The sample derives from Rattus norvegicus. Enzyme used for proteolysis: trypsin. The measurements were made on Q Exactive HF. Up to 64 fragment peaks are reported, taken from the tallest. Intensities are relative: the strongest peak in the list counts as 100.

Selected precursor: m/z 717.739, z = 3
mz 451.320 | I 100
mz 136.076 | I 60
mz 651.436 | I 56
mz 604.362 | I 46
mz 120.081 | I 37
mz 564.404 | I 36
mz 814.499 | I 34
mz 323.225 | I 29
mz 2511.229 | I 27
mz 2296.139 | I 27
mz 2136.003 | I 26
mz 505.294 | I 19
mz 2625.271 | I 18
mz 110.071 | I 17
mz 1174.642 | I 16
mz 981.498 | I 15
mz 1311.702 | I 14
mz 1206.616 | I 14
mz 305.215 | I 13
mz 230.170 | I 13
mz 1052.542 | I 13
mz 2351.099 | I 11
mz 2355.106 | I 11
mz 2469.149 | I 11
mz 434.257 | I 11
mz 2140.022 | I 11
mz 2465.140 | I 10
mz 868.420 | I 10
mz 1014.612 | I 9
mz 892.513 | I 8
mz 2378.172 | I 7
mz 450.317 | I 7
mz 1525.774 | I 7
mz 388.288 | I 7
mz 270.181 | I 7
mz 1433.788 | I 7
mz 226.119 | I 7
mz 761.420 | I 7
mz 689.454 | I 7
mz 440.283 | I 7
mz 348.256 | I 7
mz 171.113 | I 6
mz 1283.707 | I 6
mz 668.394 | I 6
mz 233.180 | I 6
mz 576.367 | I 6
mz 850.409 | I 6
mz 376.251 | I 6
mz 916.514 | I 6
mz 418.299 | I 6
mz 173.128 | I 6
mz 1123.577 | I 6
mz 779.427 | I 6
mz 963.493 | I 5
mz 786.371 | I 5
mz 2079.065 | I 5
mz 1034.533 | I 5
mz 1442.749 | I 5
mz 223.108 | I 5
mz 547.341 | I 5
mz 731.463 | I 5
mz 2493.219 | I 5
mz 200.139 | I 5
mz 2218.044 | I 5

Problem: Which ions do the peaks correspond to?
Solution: 451.320 y1, 564.404 y2, 651.436 y3, 814.499 y4, 171.113 b2, 270.181 b3, 868.420 b9, 981.498 b10, 1052.542 b11, 1123.577 b12, 850.409 b9-18, 963.493 b10-18, 1034.533 b11-18, 1206.616 b13-18, 120.081 imm. F, 136.076 imm. Y, 305.215 cleaved tag

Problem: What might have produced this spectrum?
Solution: IGVFSYGSGLAATLYSLK[TMTpro]
How sure: 0.99
Could also be: n/a

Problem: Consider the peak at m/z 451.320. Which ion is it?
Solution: What appears at m/z 451.320 is y1, namely the last residue (K), charge 1+.

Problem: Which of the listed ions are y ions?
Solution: y1, y2, y3 and y4.